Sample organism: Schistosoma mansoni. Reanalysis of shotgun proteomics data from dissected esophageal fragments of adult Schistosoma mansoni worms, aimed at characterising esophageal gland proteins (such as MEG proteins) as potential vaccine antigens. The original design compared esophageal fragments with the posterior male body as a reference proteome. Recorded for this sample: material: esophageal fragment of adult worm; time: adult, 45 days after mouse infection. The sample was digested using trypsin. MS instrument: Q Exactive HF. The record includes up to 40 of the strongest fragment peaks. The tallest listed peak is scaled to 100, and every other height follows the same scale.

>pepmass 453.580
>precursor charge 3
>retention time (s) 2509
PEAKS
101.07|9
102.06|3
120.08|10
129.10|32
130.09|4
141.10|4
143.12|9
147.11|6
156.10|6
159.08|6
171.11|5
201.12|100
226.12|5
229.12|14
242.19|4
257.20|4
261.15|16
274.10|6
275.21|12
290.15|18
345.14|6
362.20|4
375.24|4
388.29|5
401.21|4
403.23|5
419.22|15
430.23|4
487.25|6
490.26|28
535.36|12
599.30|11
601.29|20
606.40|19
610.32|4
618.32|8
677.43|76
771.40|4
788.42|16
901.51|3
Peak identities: y1 147.11, y2 261.15, y3 362.20, y4 419.22, y5 490.26, y6 618.32, y8 788.42, y9 901.51, b2 159.08, b4 345.14, y1-H2O 129.10, y1-NH3 130.09, y4-H2O 401.21, y6-NH3 601.29, y8-NH3 771.40, b7-H2O 610.32, int SEG 274.10, imm. Q 101.07, imm. E 102.06
Best match: ASEGIIGLQAGTNK
How sure: near certain, 99%
Modifications: none
Matched intensity: 37%
Bonds covered: 10 of 13
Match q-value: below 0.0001
Precursor neutral mass: 1357.718 Da
Stretches of unproven order: A1-S2, E3-G4, G7-L8
Probably mixed in: DIAAFIKK (2+), giving b2 229.12, y2 275.21, y3 388.29, y4 535.36, y5 606.40, y6 677.43